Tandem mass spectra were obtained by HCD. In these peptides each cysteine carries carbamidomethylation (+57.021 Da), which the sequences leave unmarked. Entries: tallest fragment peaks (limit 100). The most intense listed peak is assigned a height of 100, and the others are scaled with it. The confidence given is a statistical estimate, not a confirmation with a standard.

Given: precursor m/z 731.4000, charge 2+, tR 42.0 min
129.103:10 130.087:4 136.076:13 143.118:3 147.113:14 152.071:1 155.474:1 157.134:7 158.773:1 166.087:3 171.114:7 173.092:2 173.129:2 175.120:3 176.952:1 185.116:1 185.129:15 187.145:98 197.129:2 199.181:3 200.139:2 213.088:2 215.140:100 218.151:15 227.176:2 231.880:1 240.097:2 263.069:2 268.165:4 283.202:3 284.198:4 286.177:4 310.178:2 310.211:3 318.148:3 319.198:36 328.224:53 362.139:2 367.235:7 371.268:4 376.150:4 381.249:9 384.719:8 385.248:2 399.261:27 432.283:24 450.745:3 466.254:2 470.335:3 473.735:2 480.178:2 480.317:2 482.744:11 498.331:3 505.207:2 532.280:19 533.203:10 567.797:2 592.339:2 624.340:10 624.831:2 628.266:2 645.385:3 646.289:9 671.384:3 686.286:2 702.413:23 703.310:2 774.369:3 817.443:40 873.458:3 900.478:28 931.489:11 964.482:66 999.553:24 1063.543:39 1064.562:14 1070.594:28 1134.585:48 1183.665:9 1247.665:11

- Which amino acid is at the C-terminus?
  The residue is lysine (K).

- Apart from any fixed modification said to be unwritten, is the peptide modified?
  Yes, it is modified: oxidation on M6.

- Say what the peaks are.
  147.113 [y1] | 218.151 [y2] | 319.198 [y3] | 432.283 [y4] | 702.413 [y7] | 817.443 [y8] | 964.482 [y9] | 482.744 [y9^2] | 1063.543 [y10] | 532.280 [y10^2] | 1134.585 [y11] | 567.797 [y11^2] | 1247.665 [y12] | 624.340 [y12^2] | 215.140 [b2] | 328.224 [b3] | 399.261 [b4] | 498.331 [b5] | 129.103 [y1-H2O] | 130.087 [y1-NH3] | 200.139 [y2-H2O] | 900.478 [y9-CH4SO] | 450.745 [y9-CH4SO^2] | 473.735 [y9-H2O^2] | 999.553 [y10-CH4SO] | 1070.594 [y11-CH4SO] | 1183.665 [y12-CH4SO] | 592.339 [y12-CH4SO^2] | 197.129 [b2-H2O] | 310.211 [b3-H2O] | 381.249 [b4-H2O] | 480.317 [b5-H2O] | 187.145 [a2] | 371.268 [a4] | 470.335 [a5] | 143.118 [internal-AV-CO] | 157.134 [internal-LA-CO] | 171.114 [internal-AV] | 173.092 [internal-TA] | 185.129 [internal-LA] | 199.181 [internal-LL-CO] | 227.176 [internal-LL] | 263.069 [internal-M(ox)D] | 268.165 [internal-ITA-H2O] | 284.198 [internal-LAV] | 286.177 [internal-ITA] | 318.148 [internal-AVM(ox)] | 362.139 [internal-VM(ox)D] | 385.248 [internal-VITA]

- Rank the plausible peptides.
  - TLLAVM(ox)DGNVITAK 90%

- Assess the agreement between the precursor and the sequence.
  A theoretical m/z of 731.4027 puts the error at -3.7 ppm.